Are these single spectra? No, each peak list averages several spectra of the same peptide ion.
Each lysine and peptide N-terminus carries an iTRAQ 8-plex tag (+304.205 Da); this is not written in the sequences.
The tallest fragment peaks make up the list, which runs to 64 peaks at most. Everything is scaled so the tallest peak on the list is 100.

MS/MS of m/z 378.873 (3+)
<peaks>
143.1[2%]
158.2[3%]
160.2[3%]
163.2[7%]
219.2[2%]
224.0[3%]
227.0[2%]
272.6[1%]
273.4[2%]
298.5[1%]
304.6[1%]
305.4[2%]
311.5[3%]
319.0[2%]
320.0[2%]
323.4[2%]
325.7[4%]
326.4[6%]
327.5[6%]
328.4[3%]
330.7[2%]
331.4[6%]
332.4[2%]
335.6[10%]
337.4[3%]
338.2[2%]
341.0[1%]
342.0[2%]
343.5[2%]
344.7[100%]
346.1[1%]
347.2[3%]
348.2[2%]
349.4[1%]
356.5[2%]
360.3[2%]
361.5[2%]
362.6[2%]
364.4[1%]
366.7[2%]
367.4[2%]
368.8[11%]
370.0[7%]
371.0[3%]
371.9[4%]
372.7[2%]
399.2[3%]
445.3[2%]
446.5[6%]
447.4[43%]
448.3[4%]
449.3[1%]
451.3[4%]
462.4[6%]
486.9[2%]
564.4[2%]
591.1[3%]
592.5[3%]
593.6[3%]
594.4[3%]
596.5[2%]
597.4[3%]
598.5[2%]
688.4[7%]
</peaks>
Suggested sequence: AAPEDTAR
Assignment confidence: high, 90%
Alternative assignments: none
Mods: only the fixed ones
Monoisotopic mass: 1133.5984 Da
Share of listed intensity explained: 51%
Bonds covered: 3 of 7
Source protein: Large ribosomal subunit protein uL4c (RPL4, O50061)
Location: 73-80
Taxon: Arabidopsis thaliana
Identified fragments: y6-H2O++ at 335.6, y6++ at 344.7, y3 at 347.2, b2 at 447.4, b2 13C at 448.3, y4 at 462.4, y6 at 688.4

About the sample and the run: The sample is from Arabidopsis thaliana. Fragmentation type: CID. Fragment tolerance: 0.5 m/z.